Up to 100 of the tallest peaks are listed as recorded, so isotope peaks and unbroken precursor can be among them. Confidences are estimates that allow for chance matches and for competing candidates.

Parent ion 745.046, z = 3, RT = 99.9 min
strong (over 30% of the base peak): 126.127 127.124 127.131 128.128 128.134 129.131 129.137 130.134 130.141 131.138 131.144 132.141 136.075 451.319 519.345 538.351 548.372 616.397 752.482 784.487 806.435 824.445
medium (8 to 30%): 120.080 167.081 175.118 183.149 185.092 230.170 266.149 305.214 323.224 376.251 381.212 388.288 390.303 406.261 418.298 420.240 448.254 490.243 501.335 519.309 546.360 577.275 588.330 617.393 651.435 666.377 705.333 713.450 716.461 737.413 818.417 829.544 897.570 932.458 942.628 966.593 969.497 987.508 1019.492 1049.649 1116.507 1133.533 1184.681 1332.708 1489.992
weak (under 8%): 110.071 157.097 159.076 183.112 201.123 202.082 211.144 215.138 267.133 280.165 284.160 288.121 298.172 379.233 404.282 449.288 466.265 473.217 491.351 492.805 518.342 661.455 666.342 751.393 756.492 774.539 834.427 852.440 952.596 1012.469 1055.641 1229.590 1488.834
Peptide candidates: {"[+304.2071]-DVFASYLNSNIQSPSMR": 0.99}
Modified residues: a TMTpro tag on the N-terminus
Molecular formula: C91[13C]7H154N24[15N]2O31S
Calculated mass: 2232.1170 Da
Backbone bonds with an ion: 14 of 16
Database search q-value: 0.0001
Protein: Zinc finger CCHC domain-containing protein 8 (Zcchc8, Q9CYA6)
Protein positions: 399-415
Organism: Mus musculus
Precursor neutral mass: 2232.116 Da
Order taken from the database: P14-M16
Peak assignments: 130.134 reporter; 126.127 reporter; 128.134 reporter; 130.141 reporter; 129.137 reporter; 131.138 reporter; 129.131 reporter; 128.128 reporter; 127.124 reporter; 131.144 reporter; 136.075 immonium Y; 132.141 reporter; 127.131 reporter; 806.435 b5-H2O; 824.445 b5; 666.377 b3; 519.309 b2; 737.413 b4; 305.214 tag ion; 120.080 immonium F; 420.240 b1; 705.333 y6; 577.275 y5; 1133.533 y10; 490.243 y4; 175.118 y1; 1019.492 y9; 987.508 b6; 969.497 b6-H2O; 818.417 y7; 1116.507 y10-NH3; 932.458 y8; 473.217 y4-NH3; 1229.590 y11-NH3
Further peaks fit a co-eluting peptide: [+304.2071]-TLPPAISAEPSITLSK[+304.2071], 3+, precursor 745.11. Ions: 451.319 y1; 519.345 b2; 538.351 y2; 616.397 b3; 651.435 y3; 713.450 b4; 752.482 y4; 784.487 b5; 897.570 b6; 952.596 y6; 1049.649 y7; 1055.641 b8; 1184.681 b9

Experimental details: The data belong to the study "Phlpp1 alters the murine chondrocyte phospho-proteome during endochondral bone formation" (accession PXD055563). The sample was taken from Mus musculus. enzyme=trypsin. Instrument | Orbitrap Fusion Lumos.